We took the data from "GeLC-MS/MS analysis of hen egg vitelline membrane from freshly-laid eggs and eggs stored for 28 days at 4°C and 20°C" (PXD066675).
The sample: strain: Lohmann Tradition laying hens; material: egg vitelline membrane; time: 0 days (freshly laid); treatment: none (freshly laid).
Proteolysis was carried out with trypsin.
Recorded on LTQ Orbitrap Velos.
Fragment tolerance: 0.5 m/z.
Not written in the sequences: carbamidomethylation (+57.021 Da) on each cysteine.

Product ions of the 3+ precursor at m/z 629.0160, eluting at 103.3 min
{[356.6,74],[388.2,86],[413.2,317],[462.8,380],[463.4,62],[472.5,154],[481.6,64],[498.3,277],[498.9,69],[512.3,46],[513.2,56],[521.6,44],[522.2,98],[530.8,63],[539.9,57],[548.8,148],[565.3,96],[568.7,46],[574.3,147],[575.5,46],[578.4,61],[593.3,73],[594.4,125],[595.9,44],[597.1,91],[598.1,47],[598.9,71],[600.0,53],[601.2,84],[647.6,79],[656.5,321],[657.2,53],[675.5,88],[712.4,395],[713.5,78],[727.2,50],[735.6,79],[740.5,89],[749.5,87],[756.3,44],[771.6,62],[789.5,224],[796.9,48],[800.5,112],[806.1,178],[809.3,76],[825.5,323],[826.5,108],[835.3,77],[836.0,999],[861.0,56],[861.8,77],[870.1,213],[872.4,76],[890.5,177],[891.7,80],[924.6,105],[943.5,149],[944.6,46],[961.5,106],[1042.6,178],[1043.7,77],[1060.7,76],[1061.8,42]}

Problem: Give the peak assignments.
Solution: y3 (388.2); y4 (574.3); y5 (675.5); y6 (789.5); y7 (890.5); y8 (961.5); y9 (1060.7); y9^2+ (530.8); b5 (565.3); b6 (712.4); b7 (825.5); b7^2+ (413.2); b8 (924.6); b8^2+ (462.8); b9^2+ (498.3); b10^2+ (548.8); b12^2+ (656.5); b13^2+ (749.5); b14^2+ (806.1); b15^2+ (870.1); y8-H2O (943.5); y8-H2O^2+ (472.5); y9-H2O (1042.6); b13-H2O^2+ (740.5); y4 isotope (575.5); b6 isotope (713.5); b7 isotope (826.5); y7 isotope (891.7); y8-H2O isotope (944.6); y9-H2O isotope (1043.7); y9 isotope (1061.8)

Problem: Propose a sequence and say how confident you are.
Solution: HIVSQFIVATNTWLQK - 0.99

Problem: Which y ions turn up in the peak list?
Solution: y3, y4, y5, y6, y7, y8 and y9.

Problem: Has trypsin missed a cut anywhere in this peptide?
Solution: None were missed.